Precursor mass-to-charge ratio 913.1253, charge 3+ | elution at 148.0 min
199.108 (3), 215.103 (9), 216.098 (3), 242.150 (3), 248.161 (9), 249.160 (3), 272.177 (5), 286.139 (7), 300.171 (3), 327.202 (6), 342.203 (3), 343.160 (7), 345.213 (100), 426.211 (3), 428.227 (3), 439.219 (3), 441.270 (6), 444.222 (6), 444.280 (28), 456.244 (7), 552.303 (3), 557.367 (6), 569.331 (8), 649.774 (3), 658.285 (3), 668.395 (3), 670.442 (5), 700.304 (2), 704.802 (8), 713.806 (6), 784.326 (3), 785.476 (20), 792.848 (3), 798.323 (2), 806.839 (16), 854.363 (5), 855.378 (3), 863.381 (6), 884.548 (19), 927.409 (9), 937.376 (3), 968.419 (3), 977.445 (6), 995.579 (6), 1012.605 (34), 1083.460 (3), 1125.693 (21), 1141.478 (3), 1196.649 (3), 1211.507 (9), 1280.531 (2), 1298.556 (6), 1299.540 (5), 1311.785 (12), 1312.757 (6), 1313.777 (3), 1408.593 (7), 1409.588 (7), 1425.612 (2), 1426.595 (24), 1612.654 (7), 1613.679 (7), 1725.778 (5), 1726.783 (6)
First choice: VN(deam)AWTSGHNDQSQWLQVDLLVPTK
Estimated confidence: 0.99
Next best: none found
Modified residues: deamidation on N2
Elemental formula: C122H185N33O39
Monoisotopic mass: 2736.3507 Da
Residues the ladder does not order: V1-N2, W4-H8, T23-K24
Ion assignments:
199.11 → internal PT
215.10 → b2
216.10 → internal QS
242.15 → internal LQ
248.16 → y2
272.18 → internal WL-CO
286.14 → b3
300.17 → internal WL
327.20 → y3-H2O
342.20 → internal DLL
343.16 → internal QVD
345.21 → y3
428.23 → internal QWL
441.27 → internal VDLL
444.28 → y4
456.24 → internal LQVD
557.37 → y5
649.77 → b12(2+)
670.44 → y6
700.30 → b7-NH3
704.80 → b13-H2O(2+)
713.81 → b13(2+)
785.48 → y7
798.32 → b14-NH3(2+)
806.84 → b14(2+)
854.36 → b8
863.38 → b15(2+)
884.55 → y8
927.41 → b16(2+)
968.42 → b9
995.58 → y9-NH3
1012.61 → y9
1083.46 → b10
1125.69 → y10
1211.51 → b11
1280.53 → b12-H2O
1298.56 → b12
1311.79 → y11
1408.59 → b13-H2O
1409.59 → b13-NH3
1426.60 → b13
1612.65 → b14
1725.78 → b15
1726.78 → b15 isotope

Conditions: The sample derives from Homo sapiens. Recorded for this sample: strain: OVCAR433; material: exosomes from cell culture; health: epithelial ovarian cancer; method: Q Exactive LC-MS/MS. Proteolysis: trypsin. How were the ions fragmented? By HCD.